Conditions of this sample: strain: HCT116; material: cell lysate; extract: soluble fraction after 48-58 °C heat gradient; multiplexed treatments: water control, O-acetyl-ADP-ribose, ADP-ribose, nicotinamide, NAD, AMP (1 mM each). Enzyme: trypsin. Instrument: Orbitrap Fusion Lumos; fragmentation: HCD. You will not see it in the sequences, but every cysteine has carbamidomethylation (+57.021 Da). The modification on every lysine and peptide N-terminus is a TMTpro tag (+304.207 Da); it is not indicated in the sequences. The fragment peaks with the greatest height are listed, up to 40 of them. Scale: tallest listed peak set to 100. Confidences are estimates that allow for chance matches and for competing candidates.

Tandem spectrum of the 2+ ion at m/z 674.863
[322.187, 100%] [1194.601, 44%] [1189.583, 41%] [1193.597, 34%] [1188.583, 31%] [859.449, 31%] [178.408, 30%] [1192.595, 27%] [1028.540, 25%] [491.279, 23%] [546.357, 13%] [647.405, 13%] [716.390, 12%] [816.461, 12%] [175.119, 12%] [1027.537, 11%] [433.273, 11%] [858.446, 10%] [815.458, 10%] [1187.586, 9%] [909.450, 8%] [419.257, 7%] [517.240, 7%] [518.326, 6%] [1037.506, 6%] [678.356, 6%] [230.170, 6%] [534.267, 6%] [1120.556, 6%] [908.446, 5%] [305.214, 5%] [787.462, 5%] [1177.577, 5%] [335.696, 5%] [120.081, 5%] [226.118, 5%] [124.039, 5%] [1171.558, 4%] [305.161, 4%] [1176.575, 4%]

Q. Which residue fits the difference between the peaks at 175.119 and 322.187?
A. The match is phenylalanine (F): gap 147.068, residue mass 147.068.

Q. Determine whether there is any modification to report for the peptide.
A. No modifications to list.

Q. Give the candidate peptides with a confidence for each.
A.
  GEPQVPDFR (confident)

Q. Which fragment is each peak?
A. {"y_2+": 322.187, "b_2+": 491.279, "b_4+": 716.390, "y_1+": 175.119, "b_7+": 1027.537, "y_7+": 858.446, "b_5+": 815.458, "y_4-NH3+": 517.240, "y_4+": 534.267, "cleaved tag": 305.214, "a_5+": 787.462, "Imm-F": 120.081, "y_2-NH3+": 305.161}